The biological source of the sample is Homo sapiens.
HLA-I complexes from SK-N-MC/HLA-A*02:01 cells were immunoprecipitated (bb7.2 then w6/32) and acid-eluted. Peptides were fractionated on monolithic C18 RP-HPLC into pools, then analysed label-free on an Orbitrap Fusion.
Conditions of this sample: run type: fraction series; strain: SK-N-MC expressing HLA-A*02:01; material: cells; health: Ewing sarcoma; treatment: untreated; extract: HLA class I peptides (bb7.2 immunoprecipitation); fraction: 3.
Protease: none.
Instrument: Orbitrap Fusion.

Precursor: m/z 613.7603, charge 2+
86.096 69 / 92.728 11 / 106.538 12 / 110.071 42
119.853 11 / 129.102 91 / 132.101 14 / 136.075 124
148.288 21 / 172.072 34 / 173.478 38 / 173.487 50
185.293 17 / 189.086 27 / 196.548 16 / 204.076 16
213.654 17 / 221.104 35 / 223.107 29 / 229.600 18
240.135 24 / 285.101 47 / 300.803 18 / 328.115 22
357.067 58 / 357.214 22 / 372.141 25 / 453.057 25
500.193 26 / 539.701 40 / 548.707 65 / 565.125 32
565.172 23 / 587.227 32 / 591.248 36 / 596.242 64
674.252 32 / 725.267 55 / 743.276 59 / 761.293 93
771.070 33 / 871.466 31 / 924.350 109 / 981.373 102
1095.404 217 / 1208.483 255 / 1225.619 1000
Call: HM(ox)SQSSSYGNL 0.99
Theoretical neutral mass: 1225.5034 Da
Share of listed intensity explained: 33%
Taxon: Homo sapiens
Observed mass: 1225.506 Da
What each peak is:
86.096 69 immonium L/I / 92.728 11 none / 106.538 12 none / 110.071 42 immonium H
119.853 11 none / 129.102 91 none / 132.101 14 y1 / 136.075 124 immonium Y
148.288 21 none / 172.072 34 none / 173.478 38 none / 173.487 50 none
185.293 17 none / 189.086 27 none / 196.548 16 none / 204.076 16 none
213.654 17 none / 221.104 35 b2-CH4SO / 223.107 29 none / 229.600 18 none
240.135 24 none / 285.101 47 b2 / 300.803 18 none / 328.115 22 none
357.067 58 none / 357.214 22 none / 372.141 25 b3 / 453.057 25 none
500.193 26 b4 / 539.701 40 b10-NH3(2+) / 548.707 65 none / 565.125 32 none
565.172 23 none / 587.227 32 b5 / 591.248 36 none / 596.242 64 none
674.252 32 b6 / 725.267 55 none / 743.276 59 b7-H2O / 761.293 93 b7
771.070 33 none / 871.466 31 none / 924.350 109 b8 / 981.373 102 b9
1095.404 217 b10 / 1208.483 255 none / 1225.619 1000 none